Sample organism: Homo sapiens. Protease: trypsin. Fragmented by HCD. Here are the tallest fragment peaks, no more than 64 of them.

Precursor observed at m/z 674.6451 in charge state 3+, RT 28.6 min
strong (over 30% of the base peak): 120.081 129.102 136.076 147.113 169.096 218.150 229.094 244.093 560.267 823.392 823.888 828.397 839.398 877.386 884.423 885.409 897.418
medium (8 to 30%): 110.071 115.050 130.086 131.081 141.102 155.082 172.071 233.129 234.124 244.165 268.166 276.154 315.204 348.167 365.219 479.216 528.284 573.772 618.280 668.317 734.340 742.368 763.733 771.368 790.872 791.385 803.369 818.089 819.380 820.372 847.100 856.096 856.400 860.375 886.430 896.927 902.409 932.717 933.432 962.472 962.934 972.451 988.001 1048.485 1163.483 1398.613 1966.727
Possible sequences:
  GGNFGGRSSGPYGGGGQ(deam)YFAK, 98%
Modified residues: deamidation on Q17 | Molecular formula: C89H124N26O29 | Matched intensity: 49% | Backbone bonds with an ion: 13 of 20 | Measured neutral mass: 2020.913 Da
What each peak is: 823.888 y17 2+; 877.386 b10; 885.409 y9; 244.093 int GGQ(deam); 147.113 y1; 229.094 b3; 828.397 y8; 120.081 immonium F; 136.076 immonium Y; 129.102 y1-H2O; 897.418 y18 2+; 218.150 y2; 1048.485 y10; 115.050 b2; 365.219 y3; 860.375 b10-NH3; 130.086 y1-NH3; 528.284 y4; 820.372 b9; 771.368 y7; 172.071 int GN; 155.082 int GP; 479.216 b11-NH3 2+